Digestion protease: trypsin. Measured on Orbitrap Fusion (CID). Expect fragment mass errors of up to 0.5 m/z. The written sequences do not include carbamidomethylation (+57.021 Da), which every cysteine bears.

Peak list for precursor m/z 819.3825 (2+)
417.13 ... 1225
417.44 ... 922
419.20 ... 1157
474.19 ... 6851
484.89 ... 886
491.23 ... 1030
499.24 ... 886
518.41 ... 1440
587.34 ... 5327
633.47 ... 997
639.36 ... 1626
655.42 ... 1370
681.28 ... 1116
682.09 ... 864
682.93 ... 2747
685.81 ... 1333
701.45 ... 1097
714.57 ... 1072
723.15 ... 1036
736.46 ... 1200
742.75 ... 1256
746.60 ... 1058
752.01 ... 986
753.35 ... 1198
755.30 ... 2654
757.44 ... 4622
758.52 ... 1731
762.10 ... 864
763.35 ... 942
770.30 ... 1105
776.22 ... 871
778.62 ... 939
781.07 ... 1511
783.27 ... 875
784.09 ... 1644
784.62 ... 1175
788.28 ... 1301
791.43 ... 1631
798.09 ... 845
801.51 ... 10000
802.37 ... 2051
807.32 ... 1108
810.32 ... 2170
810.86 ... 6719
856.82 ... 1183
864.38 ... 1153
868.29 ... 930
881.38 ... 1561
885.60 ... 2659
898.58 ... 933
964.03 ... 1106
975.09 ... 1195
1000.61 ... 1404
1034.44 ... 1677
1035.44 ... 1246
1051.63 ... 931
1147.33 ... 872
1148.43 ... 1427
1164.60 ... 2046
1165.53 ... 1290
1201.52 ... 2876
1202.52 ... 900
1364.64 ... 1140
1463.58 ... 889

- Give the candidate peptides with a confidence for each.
  WSYSNDQGLIGGANR
Probability: 0.99

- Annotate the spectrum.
    474.19 y5
  810.86 prec-H2O(2+)
  587.34 y6
  757.44 y8
  1201.52 y12
  682.93 y13(2+)
  885.60 y9
  1164.60 b10
  758.52 y8 M+1
  1034.44 b9-NH3
  881.38 b7
  1000.61 y10
  1165.53 b10 M+1
  1035.44 b9-NH3 M+1
  417.13 y4
  753.35 b6
  419.20 b3-H2O
  864.38 b7-NH3
  1364.64 y13
  1051.63 b9
  1202.52 y12 M+1
  1463.58 b14

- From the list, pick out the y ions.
  y4, y5, y6, y8, y9, y10, y12 and y13.

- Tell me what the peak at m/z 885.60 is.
  That peak, m/z 885.60, is y9: the last 9 residues (QGLIGGANR), charge 1+.

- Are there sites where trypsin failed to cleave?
  No missed cleavages.